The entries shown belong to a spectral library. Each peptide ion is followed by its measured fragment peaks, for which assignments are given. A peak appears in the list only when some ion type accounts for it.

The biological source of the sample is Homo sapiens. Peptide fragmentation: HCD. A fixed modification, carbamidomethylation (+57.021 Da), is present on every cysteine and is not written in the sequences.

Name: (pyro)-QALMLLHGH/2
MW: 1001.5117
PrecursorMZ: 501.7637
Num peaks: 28
110.072 37 imm(H)
155.082 5 a2
156.077 47 y1
183.077 2 b2
195.088 46 y2-H2O
213.099 100 y2
217.137 32 internal LM-CO
223.156 6 internal LH-CO
245.132 17 internal LM
251.151 16 internal LH
268.166 19 a3
288.667 9 y5++
296.161 73 b3
308.172 22 internal LHG
332.148 3 y3-H2O
350.158 94 y3
354.188 19 y6++
358.217 2 internal LML
364.235 27 internal LLH
410.729 6 y7++
421.255 16 internal LLHG
427.202 52 b4
445.228 6 y4-H2O
463.242 77 y4
495.275 7 internal MLLH
540.289 14 b5
576.327 91 y5
707.367 47 y6
Reliability: 99%

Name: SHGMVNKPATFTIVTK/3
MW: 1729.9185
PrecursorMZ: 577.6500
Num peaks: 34
110.072 12 imm(H)
120.081 18 imm(F)
129.102 58 y1-H2O
130.086 16 y1-NH3
141.102 11 internal PA-CO
147.113 26 y1
169.097 14 internal PA
189.070 8 internal GM
195.087 9 internal HG
197.103 18 a2
201.124 10 internal VT
225.098 100 b2
230.150 10 y2-H2O
243.145 12 internal NK
248.160 33 y2
282.119 28 b3
345.159 9 internal MVN
347.229 12 y3
413.158 24 b4
480.279 13 y9-H2O++
484.231 8 a5
489.286 38 y9++
512.226 29 b5
548.637 13 y15+++
548.969 16 y15+++ M+1
571.642 11 precursor-H2O+++
626.265 19 b6
627.310 11 b12-H2O++
708.426 10 y6
745.413 8 y14-NH3++
753.919 31 y14++
809.476 30 y7
880.512 26 y8
977.567 63 y9
Reliability: 90%

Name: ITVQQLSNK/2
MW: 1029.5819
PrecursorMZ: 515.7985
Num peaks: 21
129.103 24 y1-H2O
130.086 4 y1-NH3
147.113 15 y1
173.129 14 internal TV-CO
187.144 54 a2
197.129 27 b2-H2O
201.124 8 internal TV
215.140 54 b2
228.134 18 internal VQ
261.155 6 y2
296.197 19 b3-H2O
348.189 32 y3
350.194 6 y6-H2O++
461.273 16 y4
572.310 7 y5-NH3
589.330 28 y5
700.360 26 y6-NH3
717.388 62 y6
799.433 5 y7-NH3
816.457 100 y7
917.505 68 y8
Reliability: 99%

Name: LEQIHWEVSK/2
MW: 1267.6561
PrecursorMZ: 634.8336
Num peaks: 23
110.071 43 imm(H)
129.102 44 y1-H2O
130.085 13 y1-NH3
147.112 32 y1
215.138 94 a2
216.133 28 y2-H2O
234.144 82 y2
242.148 18 internal QI
243.133 46 b2
371.193 88 b3
462.255 39 y4
505.257 42 y8-NH3++
513.768 21 y8++
514.271 22 y8++ M+1
569.284 62 y9-H2O++
578.288 27 y9++
648.332 99 y5
767.380 45 y6-H2O
785.392 100 y6
898.483 28 y7
936.461 38 b7
1026.532 80 y8
1035.531 39 b8
Reliability: 99%

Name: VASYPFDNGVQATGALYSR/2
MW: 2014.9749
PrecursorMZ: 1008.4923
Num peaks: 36
136.075 19 imm(Y)
143.117 6 a2
171.113 30 b2
175.119 6 y1
223.107 22 internal SY-CO
240.133 38 b3-H2O
245.127 7 y2-NH3
251.102 3 internal SY
258.144 44 b3
262.151 18 y2
360.155 24 internal PFD
403.198 21 b4-H2O
425.213 24 y3
474.198 6 internal PFDN
523.215 4 internal YPFD
531.216 5 internal PFDNG
538.298 16 y4
609.331 6 y5
630.286 12 internal PFDNGV
666.356 39 y6
767.401 41 y7
789.392 6 y15-H2O++
789.880 31 y15-NH3++
798.393 100 y15++
838.440 57 y8
871.418 4 y16-NH3++
879.920 25 y16++
966.498 71 y9
1065.569 16 y10
1122.585 34 y11
1236.631 34 y12
1334.624 6 y13-NH3
1351.650 34 y13
1498.725 20 y14
1578.759 6 y15-NH3
1595.775 85 y15
Reliability: 99%